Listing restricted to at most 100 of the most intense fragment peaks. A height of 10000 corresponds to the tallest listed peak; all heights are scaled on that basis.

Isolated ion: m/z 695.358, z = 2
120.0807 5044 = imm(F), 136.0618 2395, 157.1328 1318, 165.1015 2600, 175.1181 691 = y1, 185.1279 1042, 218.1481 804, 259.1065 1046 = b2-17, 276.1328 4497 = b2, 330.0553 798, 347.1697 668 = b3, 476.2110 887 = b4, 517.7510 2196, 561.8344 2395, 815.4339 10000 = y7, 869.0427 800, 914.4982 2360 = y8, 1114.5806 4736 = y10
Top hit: FQAEVPQQSTVR
Confidence in the match: probable, 90%
Runners-up: n/a
Formula: C60H96N18O20 | Protein: Morphogenesis-related protein MSB1 (MSB1, P21339) | Protein positions: 524-535 | Organism: Saccharomyces cerevisiae | Measured neutral mass: 1388.701 Da | Order not shown by the fragments: F1-Q2, P6-V11

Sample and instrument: The biological source of the sample is Saccharomyces cerevisiae. Digestion: trypsin. The measurements used Q Exactive as the mass spectrometer and HCD for fragmentation.